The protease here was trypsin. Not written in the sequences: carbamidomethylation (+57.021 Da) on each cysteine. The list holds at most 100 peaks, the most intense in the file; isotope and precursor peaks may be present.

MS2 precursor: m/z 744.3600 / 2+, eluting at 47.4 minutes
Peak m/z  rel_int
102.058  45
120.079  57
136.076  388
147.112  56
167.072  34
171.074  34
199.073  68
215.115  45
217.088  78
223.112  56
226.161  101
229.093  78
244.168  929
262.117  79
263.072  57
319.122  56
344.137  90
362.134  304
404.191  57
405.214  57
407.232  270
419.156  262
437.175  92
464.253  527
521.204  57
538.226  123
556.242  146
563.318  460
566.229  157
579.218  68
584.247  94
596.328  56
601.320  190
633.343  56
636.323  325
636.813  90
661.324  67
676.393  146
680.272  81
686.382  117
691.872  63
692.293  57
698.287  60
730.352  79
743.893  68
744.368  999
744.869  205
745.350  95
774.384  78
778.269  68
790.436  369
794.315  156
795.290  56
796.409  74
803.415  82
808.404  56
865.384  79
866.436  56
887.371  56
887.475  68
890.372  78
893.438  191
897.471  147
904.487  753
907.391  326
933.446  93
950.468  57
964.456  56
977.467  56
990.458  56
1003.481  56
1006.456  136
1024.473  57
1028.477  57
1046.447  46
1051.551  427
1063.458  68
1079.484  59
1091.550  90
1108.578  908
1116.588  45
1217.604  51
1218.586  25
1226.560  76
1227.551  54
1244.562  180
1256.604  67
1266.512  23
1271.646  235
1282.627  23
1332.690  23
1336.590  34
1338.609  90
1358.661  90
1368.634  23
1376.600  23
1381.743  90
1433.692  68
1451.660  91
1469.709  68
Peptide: ESYGFNNIVGYPK
Reliability: 99%
Molecular formula: C69H98N16O21
Monoisotopic mass: 1486.7092 Da
Mass error: -2.6 ppm
Explained intensity: 61%
Backbone bonds with an ion: 12 of 12
Measured neutral mass: 1486.705 Da
Fragment matches: 147.112 = y1 | 244.168 = y2 | 407.232 = y3 | 464.253 = y4 | 563.318 = y5 | 676.393 = y6 | 790.436 = y7 | 904.487 = y8 | 1051.551 = y9 | 1108.578 = y10 | 1271.646 = y11 | 636.323 = y11++ | 1358.661 = y12 | 437.175 = b4 | 584.247 = b5 | 698.287 = b6 | 1024.473 = b9 | 1244.562 = b11 | 887.475 = y8-NH3 | 1091.550 = y10-NH3 | 199.073 = b2-H2O | 362.134 = b3-H2O | 419.156 = b4-H2O | 566.229 = b5-H2O | 680.272 = b6-H2O | 794.315 = b7-H2O | 795.290 = b7-NH3 | 907.391 = b8-H2O | 1006.456 = b9-H2O | 1226.560 = b11-H2O | 556.242 = a5 | 229.093 = int(NN) | 262.117 = int(FN) | 120.079 = imm F | 136.076 = imm Y